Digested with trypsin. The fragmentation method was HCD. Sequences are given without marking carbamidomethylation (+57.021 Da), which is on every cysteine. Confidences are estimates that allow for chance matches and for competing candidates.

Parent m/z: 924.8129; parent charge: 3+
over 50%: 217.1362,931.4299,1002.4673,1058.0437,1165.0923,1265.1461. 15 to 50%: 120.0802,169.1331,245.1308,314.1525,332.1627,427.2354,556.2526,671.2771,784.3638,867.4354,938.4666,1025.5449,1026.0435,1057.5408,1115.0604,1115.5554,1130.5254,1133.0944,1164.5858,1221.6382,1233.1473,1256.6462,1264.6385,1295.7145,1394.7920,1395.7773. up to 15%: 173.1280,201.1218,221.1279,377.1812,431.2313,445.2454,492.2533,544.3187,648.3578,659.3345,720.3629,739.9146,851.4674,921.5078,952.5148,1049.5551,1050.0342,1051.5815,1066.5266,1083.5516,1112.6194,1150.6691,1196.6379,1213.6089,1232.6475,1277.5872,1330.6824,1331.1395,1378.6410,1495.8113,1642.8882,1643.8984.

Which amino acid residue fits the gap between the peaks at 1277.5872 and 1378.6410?
Here the gap is 101.0538, a match for threonine (T) with its residue mass of 101.0477.

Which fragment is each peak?
556.25 is y4+, 671.28 is y5+ +D, 784.36 is y6+ +I, 931.43 is y7+ +F, 1002.47 is y8+ +A, 1130.53 is y9+ +Q, 1277.59 is y10+ +F, 1378.64 is y11+ +T, 1057.54 is y18++, 1115.06 is y19++ +D, 1164.59 is y20++ +V, 1264.64 is y22++ +SI, 245.13 is b2+ +IM, 332.16 is b3+ +S, 445.25 is b4+ +I, 544.32 is b5+ +V, 659.33 is b6+ +D, 1196.64 is b11+, 1295.71 is b12+ +V, 648.36 is b12++, 1394.79 is b13+ +V, 1495.81 is b14+ +T, 1642.89 is b15+ +F, 921.51 is b17++ +QA, 1051.58 is b19++ +FI, 492.25 is y4-CH4SO+, 720.36 is y6-CH4SO+, 867.44 is y7-CH4SO+, 938.47 is y8-CH4SO+, 1066.53 is y9-CH4SO+, 1025.54 is y18-CH4SO++, 1232.65 is y22-CH4SO++, 314.15 is b3-H2O+, 427.24 is b4-H2O+, 217.14 is a2+, 173.13 is internal SI-CO, 201.12 is internal SI, 377.18 is internal TFQ, 431.23 is internal MSIV, 120.08 is F immonium, 1026.04 is y18-CH4SO++ M+1, 1058.04 is y18++ M+1, 1165.09 is y20++ M+1, 1233.15 is y22-CH4SO++ M+1, 1265.15 is y22++ M+1, 1643.90 is b15+ M+1

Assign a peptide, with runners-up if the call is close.
IMSIVDPNRLGVVTFQAFIDFM(+15.99)SR
Confidence: 99%

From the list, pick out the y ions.
y4, y5, y6, y7, y8, y9, y10, y11, y18, y19, y20 and y22.

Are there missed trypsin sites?
Missed after R9; count 1.

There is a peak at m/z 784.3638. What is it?
m/z: 784.3638 | Ion: y6+ | Description: the last 6 residues (IDFMSR), charge 1+